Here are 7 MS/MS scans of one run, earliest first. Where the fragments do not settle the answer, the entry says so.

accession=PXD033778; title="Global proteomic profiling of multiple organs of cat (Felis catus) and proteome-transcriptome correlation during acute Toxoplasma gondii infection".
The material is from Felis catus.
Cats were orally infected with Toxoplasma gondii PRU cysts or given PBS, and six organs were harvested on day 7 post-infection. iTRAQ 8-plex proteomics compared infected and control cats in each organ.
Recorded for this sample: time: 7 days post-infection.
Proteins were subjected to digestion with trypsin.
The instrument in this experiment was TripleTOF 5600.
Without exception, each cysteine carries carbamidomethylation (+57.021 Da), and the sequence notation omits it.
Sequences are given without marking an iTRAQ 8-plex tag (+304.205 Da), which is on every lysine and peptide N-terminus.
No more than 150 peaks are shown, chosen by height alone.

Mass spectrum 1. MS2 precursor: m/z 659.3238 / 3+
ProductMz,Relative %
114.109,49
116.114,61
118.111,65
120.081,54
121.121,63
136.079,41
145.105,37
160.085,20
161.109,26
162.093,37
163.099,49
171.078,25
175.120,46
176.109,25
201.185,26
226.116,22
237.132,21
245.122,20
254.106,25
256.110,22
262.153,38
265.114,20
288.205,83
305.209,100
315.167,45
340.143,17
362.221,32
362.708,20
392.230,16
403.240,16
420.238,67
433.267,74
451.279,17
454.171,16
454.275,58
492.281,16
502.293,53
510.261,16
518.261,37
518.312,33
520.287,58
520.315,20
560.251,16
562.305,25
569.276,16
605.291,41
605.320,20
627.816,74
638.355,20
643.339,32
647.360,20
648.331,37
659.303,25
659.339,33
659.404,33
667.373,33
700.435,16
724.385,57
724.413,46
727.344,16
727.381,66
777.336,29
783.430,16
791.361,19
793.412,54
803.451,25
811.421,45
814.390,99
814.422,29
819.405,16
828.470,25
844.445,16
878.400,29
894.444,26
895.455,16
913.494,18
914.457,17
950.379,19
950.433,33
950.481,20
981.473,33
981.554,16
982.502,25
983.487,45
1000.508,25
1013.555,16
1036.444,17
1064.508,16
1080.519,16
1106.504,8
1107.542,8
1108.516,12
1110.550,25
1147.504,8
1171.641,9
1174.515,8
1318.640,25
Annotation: 175.120 y(1) +R | 791.361 y(7) | 878.400 y(8) +S | 1064.508 y(10) +SV | 433.267 b(2) +GA | 667.373 b(4) +SF | 724.385 b(5) +G | 811.421 b(6) +S | 454.275 y(4)-64 | 502.293 b(3)-18 | 793.412 b(6)-18 | 894.444 b(7)-18 | 981.473 b(8)-18 | 783.430 a(6) | 305.209 cleaved tag | 114.109 tag reporter | 116.114 tag reporter | 118.111 tag reporter | 121.121 tag reporter | 895.455 b(7)-18 isotope
Matches:
#1 GASFGSTSVSGSEPVM(ox)R (very likely)

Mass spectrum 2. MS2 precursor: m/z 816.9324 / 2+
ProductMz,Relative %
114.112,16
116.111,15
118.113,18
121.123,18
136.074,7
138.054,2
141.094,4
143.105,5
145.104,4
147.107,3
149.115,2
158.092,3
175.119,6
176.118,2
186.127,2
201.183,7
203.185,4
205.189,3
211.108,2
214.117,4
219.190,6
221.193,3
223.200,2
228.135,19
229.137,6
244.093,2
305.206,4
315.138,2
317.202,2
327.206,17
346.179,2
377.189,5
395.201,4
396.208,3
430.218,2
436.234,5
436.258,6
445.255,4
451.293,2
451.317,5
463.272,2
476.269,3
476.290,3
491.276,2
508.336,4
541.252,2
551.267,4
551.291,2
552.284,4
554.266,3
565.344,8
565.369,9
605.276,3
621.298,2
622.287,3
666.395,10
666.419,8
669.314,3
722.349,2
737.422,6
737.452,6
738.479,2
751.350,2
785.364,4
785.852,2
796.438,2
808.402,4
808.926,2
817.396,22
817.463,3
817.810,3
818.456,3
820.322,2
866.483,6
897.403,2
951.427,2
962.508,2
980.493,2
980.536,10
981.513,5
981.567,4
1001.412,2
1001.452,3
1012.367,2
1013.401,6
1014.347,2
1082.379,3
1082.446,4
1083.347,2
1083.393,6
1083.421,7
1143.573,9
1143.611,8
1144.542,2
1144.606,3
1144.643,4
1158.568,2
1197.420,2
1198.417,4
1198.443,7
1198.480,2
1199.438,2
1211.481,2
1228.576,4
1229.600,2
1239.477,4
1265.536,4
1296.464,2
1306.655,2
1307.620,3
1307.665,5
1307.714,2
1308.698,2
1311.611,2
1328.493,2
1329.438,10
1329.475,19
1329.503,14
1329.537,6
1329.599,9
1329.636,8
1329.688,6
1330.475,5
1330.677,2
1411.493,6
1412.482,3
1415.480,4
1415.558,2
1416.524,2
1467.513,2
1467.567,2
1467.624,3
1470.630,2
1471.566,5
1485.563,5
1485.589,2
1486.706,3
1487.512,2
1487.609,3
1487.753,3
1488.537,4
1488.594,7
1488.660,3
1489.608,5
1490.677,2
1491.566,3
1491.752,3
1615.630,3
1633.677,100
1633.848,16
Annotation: no assignments
Matches: none found

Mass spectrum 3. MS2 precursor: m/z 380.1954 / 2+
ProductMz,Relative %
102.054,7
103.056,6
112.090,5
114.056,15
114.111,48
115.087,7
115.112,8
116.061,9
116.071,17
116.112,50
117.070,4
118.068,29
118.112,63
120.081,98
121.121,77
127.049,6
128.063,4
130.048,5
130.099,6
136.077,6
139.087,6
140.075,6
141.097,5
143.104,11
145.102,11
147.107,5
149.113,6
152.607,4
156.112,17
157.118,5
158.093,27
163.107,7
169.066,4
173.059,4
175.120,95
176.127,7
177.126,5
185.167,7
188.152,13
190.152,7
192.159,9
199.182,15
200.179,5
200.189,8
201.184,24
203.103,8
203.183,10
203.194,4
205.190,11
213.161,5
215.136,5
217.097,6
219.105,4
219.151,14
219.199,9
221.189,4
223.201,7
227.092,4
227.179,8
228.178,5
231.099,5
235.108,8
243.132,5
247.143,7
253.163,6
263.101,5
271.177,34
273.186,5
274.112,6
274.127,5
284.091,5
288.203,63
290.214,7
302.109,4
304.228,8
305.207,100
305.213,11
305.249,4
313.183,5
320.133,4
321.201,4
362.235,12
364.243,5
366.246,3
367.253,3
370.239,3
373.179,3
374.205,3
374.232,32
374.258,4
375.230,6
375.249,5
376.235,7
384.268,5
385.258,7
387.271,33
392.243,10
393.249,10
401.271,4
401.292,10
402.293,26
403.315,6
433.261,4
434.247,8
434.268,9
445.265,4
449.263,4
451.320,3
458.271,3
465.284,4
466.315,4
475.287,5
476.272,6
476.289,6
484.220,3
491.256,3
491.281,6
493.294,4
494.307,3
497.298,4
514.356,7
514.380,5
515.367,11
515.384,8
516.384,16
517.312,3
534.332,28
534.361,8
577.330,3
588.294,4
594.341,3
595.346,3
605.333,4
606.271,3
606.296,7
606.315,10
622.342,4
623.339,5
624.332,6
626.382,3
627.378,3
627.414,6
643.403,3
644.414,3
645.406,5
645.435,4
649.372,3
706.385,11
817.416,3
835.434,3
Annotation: no assignments
Matches: no confident match

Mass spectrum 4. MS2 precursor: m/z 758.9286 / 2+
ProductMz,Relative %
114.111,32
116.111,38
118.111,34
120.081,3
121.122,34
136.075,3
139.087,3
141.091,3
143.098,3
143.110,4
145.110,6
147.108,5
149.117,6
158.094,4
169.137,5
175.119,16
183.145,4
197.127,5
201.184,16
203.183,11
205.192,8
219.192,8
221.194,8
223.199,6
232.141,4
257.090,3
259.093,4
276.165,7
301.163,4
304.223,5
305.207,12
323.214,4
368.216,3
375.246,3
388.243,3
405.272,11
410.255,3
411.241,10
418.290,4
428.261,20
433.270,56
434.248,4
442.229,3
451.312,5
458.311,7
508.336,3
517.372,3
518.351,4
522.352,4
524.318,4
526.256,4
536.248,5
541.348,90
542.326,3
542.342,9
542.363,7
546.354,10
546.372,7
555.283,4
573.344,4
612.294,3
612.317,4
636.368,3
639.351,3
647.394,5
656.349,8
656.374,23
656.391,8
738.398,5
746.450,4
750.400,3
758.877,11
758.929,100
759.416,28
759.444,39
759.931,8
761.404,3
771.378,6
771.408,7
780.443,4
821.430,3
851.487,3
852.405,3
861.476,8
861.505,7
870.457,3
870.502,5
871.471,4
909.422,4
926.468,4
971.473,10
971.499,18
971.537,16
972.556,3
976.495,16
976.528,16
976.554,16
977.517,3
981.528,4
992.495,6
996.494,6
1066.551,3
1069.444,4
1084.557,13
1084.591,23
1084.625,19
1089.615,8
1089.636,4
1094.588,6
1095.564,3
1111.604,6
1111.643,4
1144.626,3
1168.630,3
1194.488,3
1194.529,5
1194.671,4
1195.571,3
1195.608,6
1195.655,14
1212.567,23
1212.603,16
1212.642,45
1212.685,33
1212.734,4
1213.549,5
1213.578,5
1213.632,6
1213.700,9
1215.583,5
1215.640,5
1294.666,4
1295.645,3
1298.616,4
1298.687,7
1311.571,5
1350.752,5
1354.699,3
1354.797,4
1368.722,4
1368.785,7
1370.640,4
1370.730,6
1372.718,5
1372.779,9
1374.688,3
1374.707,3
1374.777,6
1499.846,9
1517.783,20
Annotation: no assignments
Matches: none found

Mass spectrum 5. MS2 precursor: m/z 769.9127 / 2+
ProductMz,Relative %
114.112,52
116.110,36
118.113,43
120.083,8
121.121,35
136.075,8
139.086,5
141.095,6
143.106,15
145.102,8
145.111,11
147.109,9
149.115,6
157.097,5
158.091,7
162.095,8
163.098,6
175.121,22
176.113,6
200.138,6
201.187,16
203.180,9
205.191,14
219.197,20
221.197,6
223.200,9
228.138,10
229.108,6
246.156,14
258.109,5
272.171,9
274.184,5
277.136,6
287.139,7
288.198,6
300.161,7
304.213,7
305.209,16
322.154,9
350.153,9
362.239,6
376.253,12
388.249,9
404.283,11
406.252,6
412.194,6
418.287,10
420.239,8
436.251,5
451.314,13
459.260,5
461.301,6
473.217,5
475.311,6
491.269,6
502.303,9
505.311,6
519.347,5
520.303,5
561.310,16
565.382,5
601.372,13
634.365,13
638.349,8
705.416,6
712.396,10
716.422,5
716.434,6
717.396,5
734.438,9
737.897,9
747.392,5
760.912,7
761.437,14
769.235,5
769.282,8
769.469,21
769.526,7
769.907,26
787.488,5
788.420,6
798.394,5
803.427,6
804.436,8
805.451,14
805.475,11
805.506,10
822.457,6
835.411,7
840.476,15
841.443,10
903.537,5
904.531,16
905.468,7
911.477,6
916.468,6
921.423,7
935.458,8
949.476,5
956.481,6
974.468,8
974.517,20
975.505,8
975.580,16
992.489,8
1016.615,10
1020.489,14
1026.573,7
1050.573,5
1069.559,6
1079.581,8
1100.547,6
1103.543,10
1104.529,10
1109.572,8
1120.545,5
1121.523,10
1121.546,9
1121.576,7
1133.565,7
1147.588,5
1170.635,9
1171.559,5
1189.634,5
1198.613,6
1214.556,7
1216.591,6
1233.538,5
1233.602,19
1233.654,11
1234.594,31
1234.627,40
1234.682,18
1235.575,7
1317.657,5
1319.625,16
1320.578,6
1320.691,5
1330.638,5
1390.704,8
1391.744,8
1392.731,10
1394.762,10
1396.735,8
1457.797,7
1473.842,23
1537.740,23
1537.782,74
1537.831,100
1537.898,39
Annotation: 175.121 y(1) +R | 288.198 y(2) +I | 561.310 y(4) +CI | 921.423 y(7) +MND | 1020.489 y(8) +V | 1133.565 y(9) +I | 406.252 b(1) +T | 519.347 b(2) +I | 158.091 y(1)-17 | 1120.545 b(7)-18 | 1121.523 b(7)-17 | 1233.602 b(8)-18 | 1234.627 b(8)-17 | 760.912 parent-18^2 | 769.907 parent^2 | 305.209 cleaved tag | 114.112 tag reporter | 116.110 tag reporter | 118.113 tag reporter | 121.121 tag reporter
Matches:
#1 TIVMNDCIIR (likely)

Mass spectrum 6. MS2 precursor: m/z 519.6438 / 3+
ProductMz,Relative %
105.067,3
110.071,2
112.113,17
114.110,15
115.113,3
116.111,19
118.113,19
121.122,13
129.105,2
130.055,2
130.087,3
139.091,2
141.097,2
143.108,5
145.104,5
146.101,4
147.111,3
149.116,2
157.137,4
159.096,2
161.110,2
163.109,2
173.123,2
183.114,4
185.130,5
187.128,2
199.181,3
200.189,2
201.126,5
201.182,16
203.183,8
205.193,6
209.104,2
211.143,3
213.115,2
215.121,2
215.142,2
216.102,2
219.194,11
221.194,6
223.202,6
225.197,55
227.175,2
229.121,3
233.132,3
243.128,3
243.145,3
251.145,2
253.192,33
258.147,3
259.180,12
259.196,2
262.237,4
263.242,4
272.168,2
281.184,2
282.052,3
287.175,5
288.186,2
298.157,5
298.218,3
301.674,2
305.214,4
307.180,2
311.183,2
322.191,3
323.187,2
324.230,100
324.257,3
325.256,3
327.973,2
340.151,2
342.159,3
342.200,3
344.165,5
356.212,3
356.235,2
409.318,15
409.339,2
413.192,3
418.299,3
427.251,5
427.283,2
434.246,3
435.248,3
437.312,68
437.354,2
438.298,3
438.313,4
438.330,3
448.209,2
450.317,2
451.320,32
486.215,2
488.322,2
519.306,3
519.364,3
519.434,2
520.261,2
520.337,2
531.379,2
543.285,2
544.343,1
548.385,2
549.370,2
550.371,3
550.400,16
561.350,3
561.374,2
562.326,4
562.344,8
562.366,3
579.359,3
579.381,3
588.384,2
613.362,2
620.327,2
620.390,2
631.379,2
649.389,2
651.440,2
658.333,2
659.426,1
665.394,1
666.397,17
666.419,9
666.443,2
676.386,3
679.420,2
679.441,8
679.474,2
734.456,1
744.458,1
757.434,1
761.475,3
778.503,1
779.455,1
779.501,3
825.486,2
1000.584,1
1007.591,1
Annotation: no assignments
Matches: no confident match

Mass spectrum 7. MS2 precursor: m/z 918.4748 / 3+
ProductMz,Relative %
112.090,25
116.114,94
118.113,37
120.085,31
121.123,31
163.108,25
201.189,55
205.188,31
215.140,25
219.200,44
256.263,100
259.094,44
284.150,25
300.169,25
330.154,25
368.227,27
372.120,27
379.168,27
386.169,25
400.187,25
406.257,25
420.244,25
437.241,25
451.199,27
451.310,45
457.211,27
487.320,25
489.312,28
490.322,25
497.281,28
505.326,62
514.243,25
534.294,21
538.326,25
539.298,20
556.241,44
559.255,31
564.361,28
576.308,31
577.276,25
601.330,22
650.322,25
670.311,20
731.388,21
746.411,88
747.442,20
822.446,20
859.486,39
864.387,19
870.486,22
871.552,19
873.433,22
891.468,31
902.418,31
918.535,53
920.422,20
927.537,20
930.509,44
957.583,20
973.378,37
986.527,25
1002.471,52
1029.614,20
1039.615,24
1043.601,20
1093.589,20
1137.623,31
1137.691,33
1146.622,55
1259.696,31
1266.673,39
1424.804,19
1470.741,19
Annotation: no assignments
Matches: unidentified